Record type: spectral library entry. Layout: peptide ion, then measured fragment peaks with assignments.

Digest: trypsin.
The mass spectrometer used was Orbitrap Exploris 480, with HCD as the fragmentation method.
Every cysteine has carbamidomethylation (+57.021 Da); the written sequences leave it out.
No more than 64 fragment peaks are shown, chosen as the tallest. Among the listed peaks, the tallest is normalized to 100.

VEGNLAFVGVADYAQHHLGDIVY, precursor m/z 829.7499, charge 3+
110.071 15 immonium H
120.081 59 immonium F
129.102 32
133.061 18
136.076 39 immonium Y
147.113 16
157.133 12 int. LA-CO
172.072 15 int. GN
173.128 22
182.081 18 y1
183.113 11
185.129 15 int. LA
185.165 31 int. IV-CO
187.071 10 int. EG
191.118 11 int. AF-CO
199.181 10
201.123 100 a2
204.098 11
213.160 16 int. IV
219.113 16 int. AF
219.149 12
227.176 9
228.135 16 int. NL
229.119 66 b2
240.134 11
244.166 10
281.150 12 y2
283.104 15 int. EGN-H2O
285.156 20 int. GNL
286.140 19 b3
301.114 18 int. EGN
339.166 14
355.161 11
356.193 12 int. GNLA
375.201 9 int. AFVG
400.183 13 b4
414.199 9 int. EGNL
468.245 11 y8-H2O++
504.266 14
513.267 10 b5
532.280 16
615.298 15
632.789 18
682.324 16
689.329 9
723.345 9
738.866 14
755.857 14
791.375 18
816.425 14 y7
847.920 13
914.481 10
942.431 9
953.482 15 y8
1108.477 11
1152.578 10 y10
1258.628 12
1264.569 15
1315.641 9 y11
1377.656 9
1430.665 13 y12
1476.724 10
1501.707 17 y13
1657.796 15 y15
How sure: firm

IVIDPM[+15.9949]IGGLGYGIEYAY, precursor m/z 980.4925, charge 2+
120.081 44
129.102 26
136.076 100 immonium Y
143.118 15
147.113 12
159.092 9
169.097 8
169.133 11
171.113 14
173.129 8
175.119 21
182.081 18 y1
183.150 12
185.165 22 a2
197.129 12
199.181 8
201.124 17
207.113 18
211.144 11
213.160 28 b2
215.139 11
217.082 8
228.135 9 int. IGG
229.119 11
229.155 35
235.108 15 y2-H2O
243.135 14
244.093 10
245.096 13
253.119 12 y2
265.119 8
278.117 8 int. GYG
293.114 12
300.156 8 int. GIE
322.155 9
326.171 10 int. IDP
345.225 9
350.151 27
358.181 11 int. PM[+15.9949]I
372.151 11
374.207 8
440.215 8
464.192 29
485.235 16
532.241 11
534.165 12
598.319 9
685.362 62 b6
798.437 11 b7
897.438 15
912.484 10 b9
1025.572 9 b10
1026.583 14
1082.598 13 b11
1087.517 8 y10-H2O
1105.541 8
1139.588 8
1248.648 40
1302.682 22 b13
1309.677 16
1329.660 12
1362.739 12
1399.760 55
1475.820 8
How sure: firm

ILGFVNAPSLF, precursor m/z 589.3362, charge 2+
110.071 7
120.081 100 immonium F
129.102 23
130.086 7
136.075 16
143.118 5 int. LG-CO
147.113 12
149.060 3
157.097 5 int. PS-CO
166.086 72 y1
167.082 7 int. PS-H2O
171.113 5 int. LG
173.129 6 int. SL-CO
175.119 10
185.092 8 int. PS
185.128 5
185.165 6
186.087 5 int. NA
187.144 5
197.128 5
199.180 26 a2
201.124 7 int. SL
205.097 3 int. GF
214.119 5 int. VN
215.139 5
227.176 18 b2
228.135 4
233.166 5
243.134 4
256.129 3 int. APS
263.139 4
279.171 10 y2
280.167 9 int. PSL-H2O
284.197 7 b3
285.156 4 int. VNA
298.176 10 int. PSL
299.172 5
304.165 7 int. GFV
318.181 9 int. LGF
341.218 3
353.218 4
376.188 4
376.217 3
387.203 5
403.270 10 a4
417.249 10 int. LGFV
418.209 3 int. GFVN
431.264 5 b4
463.256 17 y4
472.220 4
489.243 12
502.336 5 a5
530.335 3 b5
557.304 4
574.335 4
585.302 10
602.330 11
644.373 6 b6
670.393 7
687.421 4 a7
698.389 6 b7-NH3
715.413 14 b7
881.487 9 b9-H2O
899.493 4 b9
How sure: firm

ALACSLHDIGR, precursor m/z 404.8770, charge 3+
110.071 58 immonium H
115.086 8
120.081 15
129.102 59
130.086 31
134.045 20
136.076 62
147.113 73
157.133 63 a2
159.091 9
171.149 56
173.128 14
175.119 22 y1
185.128 18 b2
199.144 47
201.123 18
223.155 8
225.098 16
228.098 8
229.119 15
232.075 9
237.135 16
240.135 19
251.151 15
258.145 75
261.637 10
276.155 76
298.213 8
299.159 16 y5++
306.179 11
308.135 17
319.108 9 int. ACS
326.146 52
334.188 8
338.181 10 int. SLH
345.225 25 y3
350.219 27
375.224 91
399.216 8 y7++
411.235 9
421.219 14
439.229 36
456.293 11
460.252 23 y4
474.292 100
479.232 22 y8++
488.282 10
504.256 9
508.251 14
513.281 8
514.750 23 y9++
522.267 69
540.277 55
566.349 10
573.360 37
593.340 7
597.309 39 y5
603.324 11
611.353 7
621.335 53
639.346 29
710.395 13 y6
738.414 11
797.426 30 y7
How sure: firm

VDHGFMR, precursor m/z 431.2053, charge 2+
110.071 85 immonium H
112.087 6 immonium R-NH3
115.087 4
119.049 7
120.081 65 immonium F
124.039 6
129.102 32
130.086 13
131.081 8
136.076 100
141.066 5
143.118 6
147.113 22
156.077 4
158.092 5 y1-NH3
159.076 4
171.113 7
173.129 4
175.119 23 y1
185.165 14
186.091 8
187.107 4 a2
195.088 8
204.134 7
208.953 24
210.950 14
225.099 14
226.155 4
231.113 27
233.092 6
244.166 8
249.123 4
251.150 4
253.094 7
260.198 5
262.140 6
273.136 4
284.173 5
301.130 7
308.172 5
320.919 4
324.158 20 y5++
341.194 8
346.677 10
352.162 5 b3
361.027 8
375.188 10
381.671 7 y6++
418.185 5
453.228 4 y3
455.261 6
456.222 6
505.218 16
510.249 24 y4
555.290 9
569.214 5
642.275 8
647.308 8 y5
649.307 27
713.312 9
748.373 4
749.370 8
762.330 4 y6
876.378 8
How sure: firm